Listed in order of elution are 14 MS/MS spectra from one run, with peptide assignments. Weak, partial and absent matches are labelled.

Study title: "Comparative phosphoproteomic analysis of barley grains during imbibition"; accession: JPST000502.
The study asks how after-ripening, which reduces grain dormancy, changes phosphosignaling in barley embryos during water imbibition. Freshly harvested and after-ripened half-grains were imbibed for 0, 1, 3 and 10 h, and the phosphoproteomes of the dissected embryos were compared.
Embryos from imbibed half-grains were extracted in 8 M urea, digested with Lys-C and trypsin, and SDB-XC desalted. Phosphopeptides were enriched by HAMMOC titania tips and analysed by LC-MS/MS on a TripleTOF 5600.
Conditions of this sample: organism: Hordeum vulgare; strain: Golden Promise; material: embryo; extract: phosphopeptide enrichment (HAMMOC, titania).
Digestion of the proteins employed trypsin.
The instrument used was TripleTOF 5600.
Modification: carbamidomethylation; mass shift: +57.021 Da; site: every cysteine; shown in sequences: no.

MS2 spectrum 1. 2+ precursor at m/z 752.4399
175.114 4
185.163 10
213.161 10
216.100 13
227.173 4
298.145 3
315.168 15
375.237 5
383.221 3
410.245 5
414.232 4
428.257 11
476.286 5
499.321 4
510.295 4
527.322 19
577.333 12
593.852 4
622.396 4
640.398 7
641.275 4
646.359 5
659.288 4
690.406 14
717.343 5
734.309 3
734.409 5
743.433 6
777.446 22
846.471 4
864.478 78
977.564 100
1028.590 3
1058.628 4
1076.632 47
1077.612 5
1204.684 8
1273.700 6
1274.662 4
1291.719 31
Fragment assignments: 375.237 = y3 +SLR; 476.286 = y4 +T; 577.333 = y5 +T; 690.406 = y6 +L; 777.446 = y7 +S; 864.478 = y8 +S; 977.564 = y9 +I; 1076.632 = y10 +V; 1204.684 = y11 +Q; 1291.719 = y12 +S; 646.359 = y12++; 213.161 = b2 +LV; 428.257 = b4 +SQ; 527.322 = b5 +V; 640.398 = b6 +I; 1028.590 = b10; 846.471 = y8-H2O; 1058.628 = y10-H2O; 593.852 = y11-H2O++; 1273.700 = y12-H2O; 410.245 = b4-H2O; 510.295 = b5-NH3; 622.396 = b6-H2O; 185.163 = a2; 499.321 = a5; 743.433 = parent-H2O++; 216.100 = int(SQ); 315.168 = int(VSQ); 414.232 = int(VSQV)
Match: LVSQVISSLTTSLR
Estimated probability: 0.99
Monoisotopic mass: 1502.8668 Da; Explained intensity: 92%; Bond coverage: 10 of 13

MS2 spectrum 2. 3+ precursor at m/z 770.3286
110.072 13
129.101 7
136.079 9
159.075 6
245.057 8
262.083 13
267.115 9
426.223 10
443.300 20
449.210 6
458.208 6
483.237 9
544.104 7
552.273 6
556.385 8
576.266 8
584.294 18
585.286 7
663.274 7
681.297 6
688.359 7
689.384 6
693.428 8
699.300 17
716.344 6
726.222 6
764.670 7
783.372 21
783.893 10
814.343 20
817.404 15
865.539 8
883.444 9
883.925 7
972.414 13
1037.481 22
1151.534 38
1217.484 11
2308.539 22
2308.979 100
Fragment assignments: 443.300 = y4; 556.385 = y5 +L; 693.428 = y6 +H; 865.539 = y8 +TA; 783.372 = y14++; 883.444 = y16++ +SI; 262.083 = b2 +M(+15.99)N; 544.104 = b4 +S(+79.97)D; 129.101 = y1-H2O; 245.057 = b2-NH3; 726.222 = b6-H2O; 2308.979 = parent; 110.072 = immonium H
Match: M(+15.99)NS(+79.97)DSIYDMSGM(+15.99)TAHLPAKK
Estimated probability: 0.45
Other contenders: M(+15.99)NS(+79.97)DSIYDM(+15.99)SGMTAHLPAKK - 0.45; something unlisted - 0.10
Localization is not certain.

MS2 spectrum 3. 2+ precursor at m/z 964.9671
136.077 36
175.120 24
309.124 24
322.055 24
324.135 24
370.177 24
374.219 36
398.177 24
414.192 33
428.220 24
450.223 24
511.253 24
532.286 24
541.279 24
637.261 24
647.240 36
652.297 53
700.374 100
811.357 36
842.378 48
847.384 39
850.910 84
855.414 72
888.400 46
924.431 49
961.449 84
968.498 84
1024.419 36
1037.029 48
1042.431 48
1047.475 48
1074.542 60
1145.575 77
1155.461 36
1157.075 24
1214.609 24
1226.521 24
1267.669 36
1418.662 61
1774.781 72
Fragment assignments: 175.120 = y1 +R; 374.219 = y4 +AGA; 532.286 = y6 +GT; 700.374 = y8 +PA; 961.449 = y10 +NM(+15.99); 1074.542 = y11 +L; 1145.575 = y12 +A; 1418.662 = y14 +SW; 850.910 = y17++ +PGQ; 511.253 = b5; 855.414 = b8 +SWA; 968.498 = b9 +L; 370.177 = int(PGQS)
Match: LDPGQSWALNM(+15.99)PAGTAGAR
Estimated probability: 0.99
Monoisotopic mass: 1927.9210 Da; Explained intensity: 44%; Bond coverage: 9 of 18

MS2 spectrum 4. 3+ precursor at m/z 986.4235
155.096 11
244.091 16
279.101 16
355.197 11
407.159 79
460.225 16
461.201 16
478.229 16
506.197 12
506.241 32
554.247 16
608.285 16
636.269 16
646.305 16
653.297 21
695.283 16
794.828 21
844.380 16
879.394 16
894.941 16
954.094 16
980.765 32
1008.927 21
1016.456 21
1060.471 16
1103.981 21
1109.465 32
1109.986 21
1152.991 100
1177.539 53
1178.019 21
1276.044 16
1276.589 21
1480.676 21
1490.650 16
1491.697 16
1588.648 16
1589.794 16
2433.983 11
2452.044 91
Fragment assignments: 695.283 = y10++; 1588.648 = y13 +GAA; 794.828 = y13++; 844.380 = y14++ +V; 1008.927 = y17++ +NQS; 1109.465 = y19++ +NS; 1152.991 = y20++ +S; 2452.044 = y21 +F; 1276.044 = y22++ +V; 279.101 = b2 +YD; 407.159 = b3 +Q; 653.297 = b5 +VF; 879.394 = y7-H3PO4; 1016.456 = y8-H3PO4; 646.305 = y10-H3PO4++; 1490.650 = y13-H3PO4; 1060.471 = y19-H3PO4++; 1103.981 = y20-H3PO4++; 2433.983 = y21-H2O; 1177.539 = y21-H3PO4++; 636.269 = b5-NH3; 244.091 = int(DQ)
Match: YDQVFSNSNQSVGAAFQHSQS(+79.97)YQER
Estimated probability: 0.65
Other contenders: YDQVFSNSNQSVGAAFQHS(+79.97)QSYQER - 0.25
Localization is not certain.

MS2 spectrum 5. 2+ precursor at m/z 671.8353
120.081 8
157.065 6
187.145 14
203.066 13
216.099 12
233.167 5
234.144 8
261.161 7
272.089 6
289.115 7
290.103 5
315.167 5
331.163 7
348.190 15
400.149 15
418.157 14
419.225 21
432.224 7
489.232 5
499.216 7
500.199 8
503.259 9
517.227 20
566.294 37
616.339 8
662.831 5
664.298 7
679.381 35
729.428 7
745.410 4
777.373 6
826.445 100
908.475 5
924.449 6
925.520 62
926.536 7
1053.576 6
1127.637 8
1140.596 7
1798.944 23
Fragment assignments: 234.144 = y2 +SK; 348.190 = y3 +N; 419.225 = y4 +A; 566.294 = y5 +F; 679.381 = y6 +L; 826.445 = y7 +F; 925.520 = y8 +V; 1053.576 = y9 +Q; 1140.596 = y10 +S; 203.066 = b2 +SD; 290.103 = b3 +S; 418.157 = b4 +Q; 517.227 = b5 +V; 664.298 = b6 +F; 777.373 = b7 +L; 924.449 = b8 +F; 331.163 = y3-NH3; 908.475 = y8-NH3; 272.089 = b3-H2O; 400.149 = b4-H2O; 499.216 = b5-H2O; 500.199 = b5-NH3; 489.232 = a5; 662.831 = parent-H2O++; 216.099 = int(SQ); 233.167 = int(FL-CO); 261.161 = int(FL); 315.167 = int(SQV); 120.081 = immonium F
Match: SDSQVFLFANSK
Estimated probability: 0.99
Monoisotopic mass: 1341.6565 Da; Explained intensity: 82%; Bond coverage: 9 of 11

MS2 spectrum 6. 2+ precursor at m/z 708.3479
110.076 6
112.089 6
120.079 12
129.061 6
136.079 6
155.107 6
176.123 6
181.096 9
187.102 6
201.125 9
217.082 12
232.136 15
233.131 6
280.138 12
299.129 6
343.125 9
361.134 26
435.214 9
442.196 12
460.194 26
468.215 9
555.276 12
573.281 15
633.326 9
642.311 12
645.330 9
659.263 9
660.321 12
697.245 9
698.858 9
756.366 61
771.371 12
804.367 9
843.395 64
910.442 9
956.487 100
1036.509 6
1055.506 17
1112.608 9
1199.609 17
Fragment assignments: 756.366 = y6; 843.395 = y7 +S; 956.487 = y8 +L; 1199.609 = y11 +SGV; 217.082 = b2 +DT; 361.134 = b4 +SG; 573.281 = b6 +VL; 660.321 = b7 +S; 343.125 = b4-H2O; 442.196 = b5-H2O; 555.276 = b6-H2O; 642.311 = b7-H2O; 201.125 = int(LS); 120.079 = immonium F
Match: DTSGVLSPYSFSR
Estimated probability: 0.90
Monoisotopic mass: 1414.6729 Da; Explained intensity: 61%; Bond coverage: 5 of 12

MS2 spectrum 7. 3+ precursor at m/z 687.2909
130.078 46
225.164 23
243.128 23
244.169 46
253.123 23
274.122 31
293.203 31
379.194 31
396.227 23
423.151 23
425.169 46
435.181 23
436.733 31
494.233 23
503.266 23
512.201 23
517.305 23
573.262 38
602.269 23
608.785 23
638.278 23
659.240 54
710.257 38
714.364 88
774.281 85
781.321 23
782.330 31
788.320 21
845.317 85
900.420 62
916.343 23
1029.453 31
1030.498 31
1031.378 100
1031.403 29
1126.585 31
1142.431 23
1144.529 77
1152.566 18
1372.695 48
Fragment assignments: 244.169 = y2 +PK; 512.201 = y4 +ST(+79.97); 659.240 = y5 +M(+15.99); 774.281 = y6 +D; 845.317 = y7 +A; 423.151 = y7++; 916.343 = y8 +A; 1031.378 = y9 +D; 714.364 = b6; 1144.529 = b9 +WED; 225.164 = b2-NH3
Match: KIELDDWEDAADM(+15.99)ST(+79.97)PK
Estimated probability: 0.75
Other contenders: KIELDDWEDAADM(+15.99)S(+79.97)TPK - 0.25
Localization is not certain.

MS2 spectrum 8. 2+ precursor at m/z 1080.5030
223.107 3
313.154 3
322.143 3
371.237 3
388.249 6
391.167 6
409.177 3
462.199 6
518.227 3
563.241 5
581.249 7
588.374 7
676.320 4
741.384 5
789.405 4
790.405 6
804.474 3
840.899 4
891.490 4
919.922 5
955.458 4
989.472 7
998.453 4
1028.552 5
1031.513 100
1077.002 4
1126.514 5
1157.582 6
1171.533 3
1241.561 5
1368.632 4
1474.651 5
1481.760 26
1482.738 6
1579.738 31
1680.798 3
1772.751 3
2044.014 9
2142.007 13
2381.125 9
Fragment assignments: 388.249 = y3 +QLK; 588.374 = y5 +SI; 989.472 = y8 +SFS(+79.97); 1126.514 = y9 +H; 1368.632 = y11 +LE; 1579.738 = y13 +PN; 1680.798 = y14 +T; 840.899 = y14++; 919.922 = y16++ +SA; 955.458 = y17++ +A; 322.143 = b3 +SYA; 409.177 = b4 +S; 581.249 = b6 +AT; 1171.533 = b11; 1772.751 = b16; 804.474 = y7-H3PO4; 891.490 = y8-H3PO4; 1028.552 = y9-H3PO4; 1157.582 = y10-H3PO4; 676.320 = y11-NH3++; 1481.760 = y13-H3PO4; 741.384 = y13-H3PO4++; 391.167 = b4-H2O; 462.199 = b5-H2O; 563.241 = b6-H2O; 1241.561 = b12-NH3; 1474.651 = b14-H3PO4; 998.453 = b18-H2O++; 223.107 = a2; 1031.513 = parent-H3PO4++
Match: SYASATPNLEHSFS(+79.97)SIQLK
Estimated probability: 0.65
Other contenders: SYASATPNLEHS(+79.97)FSSIQLK - 0.30
Localization is not certain.

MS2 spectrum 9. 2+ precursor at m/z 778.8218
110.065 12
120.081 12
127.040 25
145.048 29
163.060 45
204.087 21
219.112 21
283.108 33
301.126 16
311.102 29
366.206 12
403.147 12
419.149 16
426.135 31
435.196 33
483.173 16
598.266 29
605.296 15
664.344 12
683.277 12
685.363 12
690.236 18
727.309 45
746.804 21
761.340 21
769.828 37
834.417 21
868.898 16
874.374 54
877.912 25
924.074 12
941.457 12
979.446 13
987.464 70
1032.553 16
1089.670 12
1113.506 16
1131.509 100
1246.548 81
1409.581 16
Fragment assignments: 435.196 = y3 +MER; 598.266 = y4 +Y; 727.309 = y5 +E; 874.374 = y6 +F; 987.464 = y7 +L; 1131.509 = y9 +GS; 1246.548 = y10 +D; 1409.581 = y11 +Y; 311.102 = b2 +M(+15.99)Y; 426.135 = b3 +D; 683.277 = b6 +GSL; 1113.506 = y9-H2O; 283.108 = a2; 769.828 = parent-H2O++; 120.081 = immonium F
Match: M(+15.99)YDGSLFEYMER
Estimated probability: 0.99
Monoisotopic mass: 1555.6323 Da; Explained intensity: 57%; Bond coverage: 8 of 11

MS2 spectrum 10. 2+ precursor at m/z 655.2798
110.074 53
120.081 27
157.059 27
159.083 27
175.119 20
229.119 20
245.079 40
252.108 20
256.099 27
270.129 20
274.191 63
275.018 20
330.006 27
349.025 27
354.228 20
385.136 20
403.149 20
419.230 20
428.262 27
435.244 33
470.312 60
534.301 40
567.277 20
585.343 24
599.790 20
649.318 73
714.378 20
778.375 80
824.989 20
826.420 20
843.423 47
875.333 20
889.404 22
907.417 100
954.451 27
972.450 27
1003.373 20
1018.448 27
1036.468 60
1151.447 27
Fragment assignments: 175.119 = y1 +R; 435.244 = y3 +M(+15.99)L; 534.301 = y4 +V; 778.375 = y6 +ED; 907.417 = y7 +E; 1036.468 = y8 +E; 403.149 = b4; 875.333 = b8; 470.312 = y4-CH4SO; 714.378 = y6-CH4SO; 843.423 = y7-CH4SO; 889.404 = y7-H2O; 1018.448 = y8-H2O; 385.136 = b4-H2O
Match: ASDEEEDVM(+15.99)LR
Estimated probability: 0.99
Monoisotopic mass: 1308.5504 Da; Explained intensity: 43%; Bond coverage: 6 of 10

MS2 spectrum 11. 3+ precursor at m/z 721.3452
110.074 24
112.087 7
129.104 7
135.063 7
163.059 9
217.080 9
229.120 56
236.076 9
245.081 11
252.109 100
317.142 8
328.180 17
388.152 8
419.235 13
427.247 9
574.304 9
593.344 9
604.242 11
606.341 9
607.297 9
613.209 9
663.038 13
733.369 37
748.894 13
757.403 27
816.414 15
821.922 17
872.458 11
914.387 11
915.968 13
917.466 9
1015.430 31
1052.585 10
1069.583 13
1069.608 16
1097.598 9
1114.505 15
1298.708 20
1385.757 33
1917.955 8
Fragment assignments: 1069.608 = y10; 606.341 = y12++ +AA; 1298.708 = y13 +S; 1385.757 = y14 +S; 757.403 = y15++ +Q; 821.922 = y16++ +E; 872.458 = y17++ +T; 915.968 = y18++ +S; 1917.955 = y19 +S; 245.081 = b2 +DE; 427.247 = y8-H2O++; 1052.585 = y10-NH3; 748.894 = y15-NH3++; 217.080 = a2; 317.142 = int(SSAA); 112.087 = immonium R-NH3
Match: DESSTEQSSAAPTGSVRPLSR
Estimated probability: 0.90
Monoisotopic mass: 2161.0247 Da; Explained intensity: 33%; Bond coverage: 9 of 20

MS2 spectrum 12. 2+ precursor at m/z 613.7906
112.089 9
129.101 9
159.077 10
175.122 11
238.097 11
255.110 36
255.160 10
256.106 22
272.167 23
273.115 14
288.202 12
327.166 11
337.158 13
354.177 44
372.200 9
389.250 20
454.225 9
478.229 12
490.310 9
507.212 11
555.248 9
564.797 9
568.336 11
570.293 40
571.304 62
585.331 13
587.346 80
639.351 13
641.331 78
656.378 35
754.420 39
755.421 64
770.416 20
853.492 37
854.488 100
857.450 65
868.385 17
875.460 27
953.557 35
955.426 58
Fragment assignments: 175.122 = y1 +R; 288.202 = y2 +L; 389.250 = y3 +T; 587.346 = y5 +PT; 868.385 = y7 +NS(+79.97); 955.426 = y8 +S; 159.077 = b2 +TG; 656.378 = y6-H3PO4; 770.416 = y7-H3PO4; 857.450 = y8-H3PO4; 564.797 = parent-H3PO4++
Match: TGISNS(+79.97)PTTLR
Estimated probability: 0.99
Monoisotopic mass: 1225.5704 Da; Explained intensity: 30%; Bond coverage: 7 of 10

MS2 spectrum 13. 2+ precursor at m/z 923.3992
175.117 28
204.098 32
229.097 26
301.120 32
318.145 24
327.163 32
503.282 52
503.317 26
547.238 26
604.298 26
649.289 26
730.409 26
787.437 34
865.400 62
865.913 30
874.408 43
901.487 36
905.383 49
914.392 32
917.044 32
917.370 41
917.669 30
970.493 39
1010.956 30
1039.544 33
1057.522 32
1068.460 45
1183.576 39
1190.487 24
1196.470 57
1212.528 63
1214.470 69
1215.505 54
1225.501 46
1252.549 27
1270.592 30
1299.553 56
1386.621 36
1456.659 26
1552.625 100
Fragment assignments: 175.117 = y1 +R; 503.282 = y4 +QTV; 730.409 = y6 +NL; 787.437 = y7 +G; 901.487 = y8 +N; 1068.460 = y9 +S(+79.97); 1212.528 = y11 +GS; 1299.553 = y12 +S; 1386.621 = y13 +S; 547.238 = b6; 970.493 = y9-H3PO4; 1057.522 = y10-H3PO4; 874.408 = parent-H3PO4++; 914.392 = parent-H2O++
Match: GLSDSSSGSS(+79.97)NGNLQTVR
Estimated probability: 0.90
Other contenders: GLSDSSSGS(+79.97)SNGNLQTVR - 0.05
Localization is not certain.
Monoisotopic mass: 1844.7902 Da; Explained intensity: 35%; Bond coverage: 9 of 17

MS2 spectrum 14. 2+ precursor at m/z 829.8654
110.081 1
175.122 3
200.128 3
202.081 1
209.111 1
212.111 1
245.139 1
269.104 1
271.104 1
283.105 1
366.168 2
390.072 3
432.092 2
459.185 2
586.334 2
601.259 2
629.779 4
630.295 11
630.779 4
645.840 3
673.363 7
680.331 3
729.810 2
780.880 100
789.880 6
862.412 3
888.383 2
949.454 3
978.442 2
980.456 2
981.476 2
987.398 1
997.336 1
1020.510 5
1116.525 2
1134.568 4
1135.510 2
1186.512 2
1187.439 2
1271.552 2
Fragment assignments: 175.122 = y1 +R; 586.334 = y5; 673.363 = y6 +S; 1020.510 = y9 +AFE; 1134.568 = y10 +N; 645.840 = y11++ +R; 202.081 = b2 +SN; 1116.525 = y10-H2O; 680.331 = y12-H3PO4++; 271.104 = b3-H3PO4; 888.383 = b8-H3PO4; 1186.512 = b11-H3PO4; 780.880 = parent-H3PO4++
Match: SNS(+79.97)RNAFESPNLSR
Estimated probability: 0.65
Other contenders: S(+79.97)NSRNAFESPNLSR - 0.35
Localization is not certain.